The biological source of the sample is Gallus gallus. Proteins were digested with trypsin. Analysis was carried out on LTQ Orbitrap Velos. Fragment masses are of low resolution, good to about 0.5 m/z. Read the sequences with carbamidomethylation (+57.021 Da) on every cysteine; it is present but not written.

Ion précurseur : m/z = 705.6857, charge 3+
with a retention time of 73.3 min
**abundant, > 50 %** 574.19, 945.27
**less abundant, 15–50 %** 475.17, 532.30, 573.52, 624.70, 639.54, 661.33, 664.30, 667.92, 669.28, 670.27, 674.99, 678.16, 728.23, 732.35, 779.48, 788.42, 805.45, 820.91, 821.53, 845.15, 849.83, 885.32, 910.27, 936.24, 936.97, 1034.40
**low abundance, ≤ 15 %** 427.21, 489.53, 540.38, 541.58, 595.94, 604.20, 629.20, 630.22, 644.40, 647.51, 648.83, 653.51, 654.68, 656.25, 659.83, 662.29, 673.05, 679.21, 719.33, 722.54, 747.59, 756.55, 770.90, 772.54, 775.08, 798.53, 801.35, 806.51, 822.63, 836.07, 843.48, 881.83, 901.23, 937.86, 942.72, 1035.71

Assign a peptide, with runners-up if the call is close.
LLAELLNASRGGDGSGEGADGR, probability 99%

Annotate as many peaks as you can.
945.27: y20++ | 728.23: b15++ | 788.42: y17++ | 820.91: b17++ | 661.33: y7 | 674.99: y15++ | 845.15: y18++ | 639.54: y14++ | 1034.40: y12 | 475.17: y5 | 805.45: y9 | 756.55: b16++ | 540.38: b5 | 662.29: y7 isotope | 653.51: b6 | 595.94: y13++ | 604.20: y6 | 942.72: b20++ | 806.51: y9 isotope | 489.53: y11++ | 427.21: b4

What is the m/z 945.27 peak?
That peak, m/z 945.27, is y20++: the last 20 residues (AELLNASRGGDGSGEGADGR), charge 2+.

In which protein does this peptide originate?
Ovocleidin-17 (Q9PRS8), residues 53 to 74 (other genes whose proteins hold it: 1).